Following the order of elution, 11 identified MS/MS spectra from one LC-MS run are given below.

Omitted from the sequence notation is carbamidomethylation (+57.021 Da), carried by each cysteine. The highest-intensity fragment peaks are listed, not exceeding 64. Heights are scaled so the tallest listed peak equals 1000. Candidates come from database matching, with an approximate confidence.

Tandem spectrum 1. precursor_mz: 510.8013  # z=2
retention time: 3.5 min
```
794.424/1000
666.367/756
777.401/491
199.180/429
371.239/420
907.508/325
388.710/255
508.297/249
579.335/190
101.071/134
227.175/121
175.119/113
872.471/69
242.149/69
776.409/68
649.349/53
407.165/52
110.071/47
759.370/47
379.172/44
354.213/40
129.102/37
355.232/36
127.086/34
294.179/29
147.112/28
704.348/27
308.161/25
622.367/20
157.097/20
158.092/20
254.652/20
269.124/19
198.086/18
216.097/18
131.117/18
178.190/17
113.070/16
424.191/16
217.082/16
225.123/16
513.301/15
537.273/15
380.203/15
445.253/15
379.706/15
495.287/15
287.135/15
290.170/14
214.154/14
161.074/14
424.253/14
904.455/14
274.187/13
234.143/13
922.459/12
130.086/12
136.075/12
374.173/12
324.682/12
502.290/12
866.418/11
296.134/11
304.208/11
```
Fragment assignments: 175.119 y1 +R; 274.187 y2 +V; 371.239 y3 +P; 508.297 y4 +H; 254.652 y4^2; 579.335 y5 +A; 290.170 y5^2; 666.367 y6 +S; 794.424 y7 +Q; 907.508 y8 +L; 227.175 b2 +LL; 355.232 b3 +Q; 513.301 b5 +SA; 158.092 y1-NH3; 354.213 y3-NH3; 324.682 y6-H2O^2; 776.409 y7-H2O; 777.401 y7-NH3; 388.710 y7-H2O^2; 445.253 y8-H2O^2; 424.253 b4-H2O; 495.287 b5-H2O; 199.180 a2; 502.290 parent-NH3^2; 198.086 QS-H2O internal; 214.154 LQ-CO internal; 216.097 QS internal; 242.149 LQ internal; 269.124 QSA-H2O internal; 287.135 QSA internal; 296.134 SAH internal; 424.191 QSAH internal; 101.071 imm Q; 110.071 imm H
Peptide: LLQSAHPVR
Reliability: very high
Precursor error: +0.4 ppm; Cleavages seen: 8 of 8

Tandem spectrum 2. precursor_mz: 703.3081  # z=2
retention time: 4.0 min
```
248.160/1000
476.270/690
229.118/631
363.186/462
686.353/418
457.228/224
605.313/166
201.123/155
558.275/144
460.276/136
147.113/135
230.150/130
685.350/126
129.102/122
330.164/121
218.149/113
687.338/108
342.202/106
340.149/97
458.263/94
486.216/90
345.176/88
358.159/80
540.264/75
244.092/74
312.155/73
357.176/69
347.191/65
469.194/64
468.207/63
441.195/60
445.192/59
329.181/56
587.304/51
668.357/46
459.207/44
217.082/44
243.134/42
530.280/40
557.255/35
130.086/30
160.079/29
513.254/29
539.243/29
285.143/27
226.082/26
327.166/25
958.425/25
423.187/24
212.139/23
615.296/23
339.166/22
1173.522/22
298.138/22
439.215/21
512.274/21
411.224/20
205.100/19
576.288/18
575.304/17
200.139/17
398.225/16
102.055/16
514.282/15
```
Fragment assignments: 147.113 y1 +K; 514.282 y4 +HVM; 958.425 y8; 1173.522 y10 +SQ; 129.102 y1-H2O; 130.086 y1-NH3; 205.100 a2; 102.055 imm E
Peptide: MTSQDEEAHVMK
Reliability: high
Precursor error: +0.2 ppm; Cleavages seen: 4 of 11

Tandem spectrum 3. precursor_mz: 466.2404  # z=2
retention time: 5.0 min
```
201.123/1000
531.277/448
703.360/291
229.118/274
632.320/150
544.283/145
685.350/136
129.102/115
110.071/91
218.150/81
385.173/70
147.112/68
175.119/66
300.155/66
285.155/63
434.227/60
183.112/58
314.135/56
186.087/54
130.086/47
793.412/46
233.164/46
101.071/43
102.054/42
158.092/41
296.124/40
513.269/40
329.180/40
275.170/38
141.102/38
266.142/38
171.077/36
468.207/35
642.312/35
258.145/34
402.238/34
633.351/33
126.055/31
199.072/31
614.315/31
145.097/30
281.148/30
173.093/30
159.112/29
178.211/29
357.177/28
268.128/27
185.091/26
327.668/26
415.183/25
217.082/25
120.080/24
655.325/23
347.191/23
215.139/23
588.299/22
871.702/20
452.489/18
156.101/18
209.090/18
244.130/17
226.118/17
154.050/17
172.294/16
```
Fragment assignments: 147.112 y1 +K; 218.150 y2 +A; 347.191 y3 +E; 434.227 y4 +S; 531.277 y5 +P; 266.142 y5^2; 632.320 y6 +T; 703.360 y7 +A; 229.118 b2 +DL; 300.155 b3 +A; 129.102 y1-H2O; 130.086 y1-NH3; 329.180 y3-H2O; 513.269 y5-H2O; 614.315 y6-H2O; 685.350 y7-H2O; 201.123 a2; 145.097 AT-CO internal; 173.093 AT internal; 185.091 PS internal; 199.072 SE-H2O internal; 217.082 SE internal; 296.124 PSE-H2O internal; 314.135 PSE internal; 357.177 ATPS internal; 385.173 PSEA internal; 415.183 TPSE internal; 102.054 imm E
Peptide: DLATPSEAK
Reliability: very high
Precursor error: +0.5 ppm; Cleavages seen: 7 of 8

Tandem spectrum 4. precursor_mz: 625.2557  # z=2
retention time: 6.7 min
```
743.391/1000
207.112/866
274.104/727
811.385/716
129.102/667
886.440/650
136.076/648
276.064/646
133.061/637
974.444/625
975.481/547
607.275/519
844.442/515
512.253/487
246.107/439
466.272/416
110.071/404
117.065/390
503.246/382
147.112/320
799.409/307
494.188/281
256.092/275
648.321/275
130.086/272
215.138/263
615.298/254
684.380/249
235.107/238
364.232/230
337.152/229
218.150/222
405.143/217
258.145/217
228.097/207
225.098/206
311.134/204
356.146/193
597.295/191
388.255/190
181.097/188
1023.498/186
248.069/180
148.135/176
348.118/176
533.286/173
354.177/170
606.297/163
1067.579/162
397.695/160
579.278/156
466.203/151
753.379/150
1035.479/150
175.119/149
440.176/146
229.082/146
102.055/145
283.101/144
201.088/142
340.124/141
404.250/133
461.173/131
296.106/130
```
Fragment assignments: 147.112 y1 +K; 218.150 y2 +A; 404.250 y4 +SV; 533.286 y5 +E; 648.321 y6 +D; 811.385 y7 +Y; 974.444 y8 +Y; 276.064 b2 +DC; 129.102 y1-H2O; 130.086 y1-NH3; 258.145 y5-H2O^2; 248.069 a2; 102.055 imm E; 136.076 imm Y
Peptide: DCYYDESVAK
Reliability: very high
Precursor error: -0.0 ppm; Cleavages seen: 7 of 9

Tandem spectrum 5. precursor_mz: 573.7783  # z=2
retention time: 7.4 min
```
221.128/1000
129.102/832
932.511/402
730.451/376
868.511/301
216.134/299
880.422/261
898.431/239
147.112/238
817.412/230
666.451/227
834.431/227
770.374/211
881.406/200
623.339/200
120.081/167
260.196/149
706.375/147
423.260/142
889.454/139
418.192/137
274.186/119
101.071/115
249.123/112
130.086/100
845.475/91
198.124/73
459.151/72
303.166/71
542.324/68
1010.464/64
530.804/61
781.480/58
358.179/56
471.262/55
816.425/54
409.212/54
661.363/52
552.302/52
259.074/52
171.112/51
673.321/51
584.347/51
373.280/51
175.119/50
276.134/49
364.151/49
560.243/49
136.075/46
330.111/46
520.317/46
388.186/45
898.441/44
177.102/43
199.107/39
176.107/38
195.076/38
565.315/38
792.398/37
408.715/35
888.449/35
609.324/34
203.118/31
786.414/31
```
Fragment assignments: 147.112 y1 +K; 260.196 y2 +L; 423.260 y3 +Y; 552.302 y4 +E; 623.339 y5 +A; 770.374 y6 +M[Oxidation]; 898.431 y7 +Q; 249.123 b2 +TF; 129.102 y1-H2O; 130.086 y1-NH3; 303.166 y5-H2O^2; 706.375 y6-CH4SO; 834.431 y7-CH4SO; 880.422 y7-H2O; 881.406 y7-NH3; 221.128 a2; 364.151 AEY internal; 101.071 imm Q; 120.081 imm F; 136.075 imm Y
Peptide: TFQM[Oxidation]AEYLK
Reliability: very high
Precursor error: -0.6 ppm; Cleavages seen: 7 of 8

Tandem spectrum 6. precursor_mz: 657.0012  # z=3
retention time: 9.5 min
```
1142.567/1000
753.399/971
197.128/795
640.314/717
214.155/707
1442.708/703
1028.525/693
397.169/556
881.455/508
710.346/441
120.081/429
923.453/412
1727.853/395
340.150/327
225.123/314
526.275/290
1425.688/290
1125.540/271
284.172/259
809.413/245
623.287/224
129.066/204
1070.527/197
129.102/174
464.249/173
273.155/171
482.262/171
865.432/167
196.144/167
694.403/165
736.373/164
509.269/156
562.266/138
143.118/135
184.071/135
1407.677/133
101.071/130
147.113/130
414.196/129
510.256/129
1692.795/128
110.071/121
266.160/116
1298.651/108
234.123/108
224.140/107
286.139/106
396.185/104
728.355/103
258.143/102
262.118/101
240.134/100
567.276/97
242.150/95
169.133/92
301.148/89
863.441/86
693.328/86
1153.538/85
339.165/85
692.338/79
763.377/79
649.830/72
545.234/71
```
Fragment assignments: 147.113 y1 +K; 284.172 y2 +H; 526.275 y4 +NQ; 640.314 y5 +N; 753.399 y6 +L; 881.455 y7 +Q; 1028.525 y8 +F; 1142.567 y9 +N; 1298.651 y11 +GV; 649.830 y11^2; 1442.708 y13 +GS; 1727.853 y16 +DGI; 242.150 b2 +QI; 414.196 b4 +DG; 728.355 b8; 129.102 y1-H2O; 266.160 y2-H2O; 623.287 y5-NH3; 736.373 y6-NH3; 1125.540 y9-NH3; 224.140 b2-H2O; 225.123 b2-NH3; 339.165 b3-H2O; 340.150 b3-NH3; 396.185 b4-H2O; 397.169 b4-NH3; 509.269 b5-H2O; 510.256 b5-NH3; 567.276 b6-NH3; 710.346 b8-H2O; 809.413 b9-H2O; 923.453 b10-H2O; 1070.527 b11-H2O; 101.071 a1; 214.155 a2; 234.123 NF-CO internal; 240.134 IGS-H2O internal; 258.143 IGS internal; 262.118 NF internal; 286.139 IDG internal; 301.148 GSGV internal; 110.071 imm H; 120.081 imm F
Peptide: QIDGIGSGVNFQLNNQHK
Reliability: very high
Precursor error: +0.2 ppm; Cleavages seen: 13 of 17

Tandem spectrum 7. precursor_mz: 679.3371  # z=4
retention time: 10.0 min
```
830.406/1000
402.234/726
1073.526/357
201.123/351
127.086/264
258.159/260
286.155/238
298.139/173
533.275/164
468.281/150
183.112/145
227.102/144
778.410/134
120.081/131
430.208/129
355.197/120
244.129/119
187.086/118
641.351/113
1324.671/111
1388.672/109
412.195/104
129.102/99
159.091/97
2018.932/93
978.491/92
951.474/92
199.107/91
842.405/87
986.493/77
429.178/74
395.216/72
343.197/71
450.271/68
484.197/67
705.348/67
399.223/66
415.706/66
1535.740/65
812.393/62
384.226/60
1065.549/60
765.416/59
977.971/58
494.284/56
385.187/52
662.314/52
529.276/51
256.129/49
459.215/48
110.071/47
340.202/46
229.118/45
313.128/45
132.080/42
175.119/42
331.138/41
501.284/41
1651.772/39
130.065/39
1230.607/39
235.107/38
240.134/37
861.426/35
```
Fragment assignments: 175.119 y1 +R; 459.215 y3 +HM[Oxidation]; 705.348 y5 +FV; 842.405 y6 +H; 1230.607 y10; 1388.672 y12 +GT; 1535.740 y13 +F; 2018.932 y18; 229.118 b2 +EV; 395.216 y3-CH4SO; 494.284 y4-CH4SO; 641.351 y5-CH4SO; 778.410 y6-CH4SO; 1324.671 y12-CH4SO; 201.123 a2; 110.071 imm H; 120.081 imm F
Peptide: EVPEKLPEAADFGTTSSLHFVHM[Oxidation]R
Reliability: high
Precursor error: +0.8 ppm; Cleavages seen: 9 of 23

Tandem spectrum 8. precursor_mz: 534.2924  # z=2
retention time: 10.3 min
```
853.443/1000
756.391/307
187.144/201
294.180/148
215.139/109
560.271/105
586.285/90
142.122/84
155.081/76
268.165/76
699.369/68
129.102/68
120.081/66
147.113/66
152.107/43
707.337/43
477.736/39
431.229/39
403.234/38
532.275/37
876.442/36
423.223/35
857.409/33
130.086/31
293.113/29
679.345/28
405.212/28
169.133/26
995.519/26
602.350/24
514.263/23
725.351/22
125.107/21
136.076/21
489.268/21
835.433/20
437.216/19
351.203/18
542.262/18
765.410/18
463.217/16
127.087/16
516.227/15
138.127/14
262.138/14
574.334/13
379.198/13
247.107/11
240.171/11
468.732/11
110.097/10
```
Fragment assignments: 147.113 y1 +K; 294.180 y2 +F; 423.223 y3 +E; 586.285 y4 +Y; 699.369 y5 +L; 756.391 y6 +G; 853.443 y7 +P; 215.139 b2 +LT; 129.102 y1-H2O; 130.086 y1-NH3; 405.212 y3-H2O; 835.433 y7-H2O; 351.203 b4-H2O; 187.144 a2; 127.087 PG-CO internal; 155.081 PG internal; 268.165 PGL internal; 293.113 YE internal; 431.229 PGLY internal; 463.217 GLYE internal; 560.271 PGLYE internal; 707.337 PGLYEF internal; 120.081 imm F; 136.076 imm Y
Peptide: LTPGLYEFK
Reliability: very high
Precursor error: +0.3 ppm; Cleavages seen: 7 of 8

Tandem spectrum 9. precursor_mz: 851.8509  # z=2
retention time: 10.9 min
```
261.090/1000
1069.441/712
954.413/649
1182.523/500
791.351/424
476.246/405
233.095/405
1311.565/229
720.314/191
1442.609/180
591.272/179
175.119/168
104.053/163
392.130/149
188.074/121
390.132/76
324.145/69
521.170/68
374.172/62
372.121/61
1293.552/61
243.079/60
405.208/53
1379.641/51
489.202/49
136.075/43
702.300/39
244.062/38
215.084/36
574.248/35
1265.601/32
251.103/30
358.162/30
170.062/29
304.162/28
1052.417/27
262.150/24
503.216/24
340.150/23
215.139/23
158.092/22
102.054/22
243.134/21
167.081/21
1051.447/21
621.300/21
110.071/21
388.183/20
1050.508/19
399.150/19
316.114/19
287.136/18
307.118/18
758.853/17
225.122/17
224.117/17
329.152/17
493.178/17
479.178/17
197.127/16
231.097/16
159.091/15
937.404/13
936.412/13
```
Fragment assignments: 175.119 y1 +R; 304.162 y2 +E; 405.208 y3 +T; 476.246 y4 +A; 591.272 y5 +D; 720.314 y6 +E; 791.351 y7 +A; 954.413 y8 +Y; 1069.441 y9 +D; 1182.523 y10 +L; 1311.565 y11 +E; 1442.609 y12 +M; 261.090 b2 +ME; 392.130 b3 +M; 521.170 b4 +E; 158.092 y1-NH3; 287.136 y2-NH3; 388.183 y3-NH3; 574.248 y5-NH3; 702.300 y6-H2O; 936.412 y8-H2O; 1052.417 y9-NH3; 1293.552 y11-H2O; 243.079 b2-H2O; 233.095 a2; 493.178 a4; 215.139 EL-CO internal; 225.122 EL-H2O internal; 231.097 TE internal; 243.134 EL internal; 316.114 AED internal; 340.150 ELD-H2O internal; 358.162 ELD internal; 372.121 EME-H2O internal; 374.172 MEL internal; 390.132 EME internal; 479.178 DYAE internal; 489.202 MELD internal; 503.216 EMEL internal; 102.054 imm E; 104.053 imm M; 136.075 imm Y
Peptide: MEMELDYAEDATER
Reliability: very high
Precursor error: +0.6 ppm; Cleavages seen: 12 of 13

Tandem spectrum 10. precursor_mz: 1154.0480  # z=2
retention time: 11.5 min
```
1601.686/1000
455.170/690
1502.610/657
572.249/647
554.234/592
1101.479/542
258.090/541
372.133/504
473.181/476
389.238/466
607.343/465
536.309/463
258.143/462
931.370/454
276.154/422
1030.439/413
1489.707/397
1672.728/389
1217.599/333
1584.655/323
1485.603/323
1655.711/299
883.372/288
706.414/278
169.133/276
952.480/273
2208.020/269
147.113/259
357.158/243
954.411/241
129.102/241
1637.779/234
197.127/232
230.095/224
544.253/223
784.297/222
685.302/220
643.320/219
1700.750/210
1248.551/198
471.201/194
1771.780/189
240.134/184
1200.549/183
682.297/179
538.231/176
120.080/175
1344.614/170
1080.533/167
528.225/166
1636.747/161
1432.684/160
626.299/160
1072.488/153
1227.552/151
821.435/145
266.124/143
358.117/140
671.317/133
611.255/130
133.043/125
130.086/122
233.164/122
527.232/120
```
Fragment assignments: 147.113 y1 +K; 276.154 y2 +E; 389.238 y3 +L; 536.309 y4 +F; 607.343 y5 +A; 706.414 y6 +V; 821.435 y7 +D; 952.480 y8 +M; 1080.533 y9 +Q; 1217.599 y10 +H; 1432.684 y12 +SQ; 1489.707 y13 +G; 2208.020 y19; 197.127 b2 +VP; 357.158 b3 +C; 471.201 b4 +N; 572.249 b5 +T; 671.317 b6 +V; 1227.552 b11; 1601.686 b14 +QMD; 1700.750 b15 +V; 1771.780 b16 +A; 129.102 y1-H2O; 130.086 y1-NH3; 258.143 y2-H2O; 554.234 b5-H2O; 1072.488 b10-H2O; 1584.655 b14-NH3; 169.133 a2; 544.253 a5; 643.320 a6; 230.095 PC-CO internal; 258.090 PC internal; 266.124 QH internal; 372.133 PCN internal; 473.181 PCNT internal; 120.080 imm F; 133.043 imm C(cam)
Peptide: VPCNTVFGSQHQMDVAFLEK
Reliability: very high
Precursor error: -0.4 ppm; Cleavages seen: 18 of 19

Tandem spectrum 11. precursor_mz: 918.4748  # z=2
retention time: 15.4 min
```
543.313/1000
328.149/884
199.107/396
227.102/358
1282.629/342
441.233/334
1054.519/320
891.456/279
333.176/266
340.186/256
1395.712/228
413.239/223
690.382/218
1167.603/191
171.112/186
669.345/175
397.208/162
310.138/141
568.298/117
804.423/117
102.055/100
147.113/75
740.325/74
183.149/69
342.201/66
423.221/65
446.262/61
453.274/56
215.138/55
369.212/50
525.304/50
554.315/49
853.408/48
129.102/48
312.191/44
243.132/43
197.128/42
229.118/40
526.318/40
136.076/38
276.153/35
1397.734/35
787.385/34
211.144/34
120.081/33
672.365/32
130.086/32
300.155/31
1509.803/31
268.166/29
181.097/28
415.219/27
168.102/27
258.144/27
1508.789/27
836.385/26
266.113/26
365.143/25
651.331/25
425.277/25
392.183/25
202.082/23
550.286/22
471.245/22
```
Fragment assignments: 147.113 y1 +K; 276.153 y2 +E; 333.176 y3 +G; 446.262 y4 +I; 543.313 y5 +P; 690.382 y6 +F; 804.423 y7 +N; 891.456 y8 +S; 1054.519 y9 +Y; 1167.603 y10 +L; 1282.629 y11 +D; 1395.712 y12 +I; 1508.789 y13 +I; 199.107 b2 +TP; 328.149 b3 +E; 441.233 b4 +I; 554.315 b5 +I; 669.345 b6 +D; 129.102 y1-H2O; 130.086 y1-NH3; 258.144 y2-H2O; 525.304 y5-H2O; 672.365 y6-H2O; 181.097 b2-H2O; 310.138 b3-H2O; 423.221 b4-H2O; 651.331 b6-H2O; 171.112 a2; 300.155 a3; 413.239 a4; 183.149 PI-CO internal; 202.082 SN internal; 211.144 PI internal; 215.138 EI-CO internal; 227.102 PE internal; 229.118 ID internal; 243.132 EI internal; 268.166 PIG internal; 340.186 PEI internal; 342.201 IID internal; 365.143 YSN internal; 392.183 DLY internal; 397.208 PIGE internal; 471.245 EIID internal; 568.298 PEIID internal; 102.055 imm E; 120.081 imm F; 136.076 imm Y; 1509.803 y13+i
Peptide: TPEIIDLYSNFPIGEK
Reliability: very high
Precursor error: -0.1 ppm; Cleavages seen: 14 of 15

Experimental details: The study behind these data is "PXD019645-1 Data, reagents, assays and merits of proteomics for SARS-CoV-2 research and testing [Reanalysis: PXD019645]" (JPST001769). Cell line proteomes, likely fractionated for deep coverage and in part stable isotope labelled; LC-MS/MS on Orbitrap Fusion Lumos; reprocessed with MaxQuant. Protein cleavage by trypsin. Instrument: Orbitrap Fusion Lumos.